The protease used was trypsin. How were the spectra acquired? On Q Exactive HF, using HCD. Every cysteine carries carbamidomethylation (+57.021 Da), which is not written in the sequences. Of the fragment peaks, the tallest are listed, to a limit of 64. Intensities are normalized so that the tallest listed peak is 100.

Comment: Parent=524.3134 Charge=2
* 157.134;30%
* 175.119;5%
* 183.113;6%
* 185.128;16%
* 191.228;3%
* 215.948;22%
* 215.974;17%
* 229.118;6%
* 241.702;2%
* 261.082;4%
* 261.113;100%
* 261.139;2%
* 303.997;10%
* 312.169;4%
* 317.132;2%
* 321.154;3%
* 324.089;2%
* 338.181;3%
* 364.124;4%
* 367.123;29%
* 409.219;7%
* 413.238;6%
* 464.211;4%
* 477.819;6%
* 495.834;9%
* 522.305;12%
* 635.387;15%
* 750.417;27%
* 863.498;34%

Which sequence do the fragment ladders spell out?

In neutral form, the 2+ precursor at m/z 524.3134 has a mass of 1046.612 Da.

The y ions, taken from the C-terminus, build up from water plus a proton (19.018):
y1 175.119: +156.101 = R
y2 338.181: +163.062 = Y
y3 409.219: +71.038 = A
y4 522.305: +113.086 = L/I
y5 635.387: +113.082 = L/I
y6 750.417: +115.030 = D
y7 863.498: +113.081 = L/I
Between the last y ion and the whole peptide (MH+): 184.12 = a mass that would fit A + L/I

The b-ion series, read from the N-terminus, with a start of 1.007 (one proton):
b2 185.128: +184.121 = a mass that would fit A + L/I
b4 413.238: +228.110 = a mass that would fit D + L/I, or E + V, or M + P

So far the sequence reads [184.121 Da]LDLLAYR, with masses in place of the unread parts. L is written for L/I.

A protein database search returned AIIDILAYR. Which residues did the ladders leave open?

184.121: AI, 184.121 by calculation
The peptide's calculated mass is 1046.612 Da.

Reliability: 0.99
Fragment annotation: 863.498 = y7; 157.134 = a2; 750.417 = y6; 185.128 = b2; 635.387 = y5; 522.305 = y4; 409.219 = y3; 413.238 = b4; 229.118 = int ID; 175.119 = y1; 338.181 = y2; 321.154 = y2-NH3